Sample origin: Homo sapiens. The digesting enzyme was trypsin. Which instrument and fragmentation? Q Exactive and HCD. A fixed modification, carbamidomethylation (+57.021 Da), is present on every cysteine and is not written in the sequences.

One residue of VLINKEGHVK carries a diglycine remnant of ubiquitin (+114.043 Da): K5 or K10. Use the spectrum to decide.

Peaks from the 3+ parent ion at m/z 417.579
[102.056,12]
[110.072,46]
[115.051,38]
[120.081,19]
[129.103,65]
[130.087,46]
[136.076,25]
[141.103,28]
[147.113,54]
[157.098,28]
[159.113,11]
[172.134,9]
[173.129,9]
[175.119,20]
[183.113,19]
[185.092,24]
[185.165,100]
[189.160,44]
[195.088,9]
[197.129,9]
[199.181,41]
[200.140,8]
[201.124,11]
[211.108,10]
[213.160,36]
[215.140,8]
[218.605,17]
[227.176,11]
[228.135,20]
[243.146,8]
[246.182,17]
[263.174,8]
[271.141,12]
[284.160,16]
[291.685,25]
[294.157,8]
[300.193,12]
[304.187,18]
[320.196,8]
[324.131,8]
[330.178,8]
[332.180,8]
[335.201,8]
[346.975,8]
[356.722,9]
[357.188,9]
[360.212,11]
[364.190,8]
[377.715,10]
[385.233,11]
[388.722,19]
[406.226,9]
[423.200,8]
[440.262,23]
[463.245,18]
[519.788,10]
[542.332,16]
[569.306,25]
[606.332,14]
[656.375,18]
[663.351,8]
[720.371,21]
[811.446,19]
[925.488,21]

The fragment evidence, y1 at 147.113, y4 at 440.262 and y5 at 569.306, agrees with K5 but not with K10. The site of modification is K5; the peptide is VLINK[GG]EGHVK.

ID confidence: 99%
Peak identities:
102.056,Imm-E
110.072,Imm-H
129.103,y1-H2O
130.087,y1-NH3
147.113,y1
185.165,a2
213.160,b2
246.182,y2
294.157,internal GHV
324.131,internal EGH
406.226,y6^2
423.200,internal EGHV
440.262,y4
463.245,y7^2
519.788,y8^2
569.306,y5
811.446,y6
925.488,y7